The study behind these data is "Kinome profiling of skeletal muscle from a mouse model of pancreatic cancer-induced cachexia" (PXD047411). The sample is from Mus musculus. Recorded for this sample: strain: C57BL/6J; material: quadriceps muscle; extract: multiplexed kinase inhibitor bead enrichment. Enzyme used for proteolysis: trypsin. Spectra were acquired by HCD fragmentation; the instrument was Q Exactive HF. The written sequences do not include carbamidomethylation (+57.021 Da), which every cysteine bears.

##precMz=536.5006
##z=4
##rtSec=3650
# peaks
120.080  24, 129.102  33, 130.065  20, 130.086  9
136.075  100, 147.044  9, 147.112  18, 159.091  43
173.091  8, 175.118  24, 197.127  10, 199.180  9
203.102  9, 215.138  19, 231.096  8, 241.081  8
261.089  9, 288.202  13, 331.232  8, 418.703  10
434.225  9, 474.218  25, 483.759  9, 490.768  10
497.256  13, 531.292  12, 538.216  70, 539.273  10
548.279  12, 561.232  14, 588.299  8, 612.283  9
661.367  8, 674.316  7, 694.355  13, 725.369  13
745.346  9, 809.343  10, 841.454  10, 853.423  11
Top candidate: KMEGDLNEMEIQLN[Deamidated]HANR
Conf.: 95%
Next best: none
Mods: deamidation on N14; Precursor error: -4.7 ppm; Share of listed intensity explained: 20%; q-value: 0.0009; Observed mass: 2141.973 Da; Order taken from the database: K1-D5, N7-M9, H15-N17
Matched peaks: y1 = 175.118, y7-NH3++ = 418.703, y8++ = 483.759, y4 = 497.256, y9-H2O++ = 539.273, y9++ = 548.279, b5 = 561.232, y5 = 612.283, b6 = 674.316, y6 = 725.369, y7 = 853.423